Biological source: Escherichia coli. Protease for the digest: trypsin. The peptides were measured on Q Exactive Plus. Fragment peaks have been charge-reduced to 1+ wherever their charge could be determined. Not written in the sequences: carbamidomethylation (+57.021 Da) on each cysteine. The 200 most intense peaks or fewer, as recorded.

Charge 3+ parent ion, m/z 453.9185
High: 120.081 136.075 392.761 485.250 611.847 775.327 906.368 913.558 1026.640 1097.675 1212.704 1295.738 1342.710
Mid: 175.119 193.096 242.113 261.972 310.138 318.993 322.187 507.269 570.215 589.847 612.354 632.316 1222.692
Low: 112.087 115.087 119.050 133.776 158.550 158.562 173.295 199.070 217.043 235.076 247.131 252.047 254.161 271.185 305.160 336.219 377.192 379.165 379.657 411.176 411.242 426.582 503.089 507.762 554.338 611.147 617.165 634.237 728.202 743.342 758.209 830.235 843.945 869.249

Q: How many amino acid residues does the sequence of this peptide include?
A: Length: 11 residues.

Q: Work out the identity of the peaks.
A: 1026.640 = y_8, 1097.675 = y_9, 1212.704 = y_10, 913.558 = y_7, 392.761 = y_6^2, 175.119 = y_1, 112.087 = immonium R-NH3, 336.219 = y_5^2, 199.070 = b_2-CH4SO, 235.076 = a_2

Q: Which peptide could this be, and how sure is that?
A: {"M[Oxidation]DALELLINRR": "99%"}

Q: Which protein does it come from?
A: Putative NAD(P)H nitroreductase YdjA (ydjA, P0ACY2), residues 1 to 11.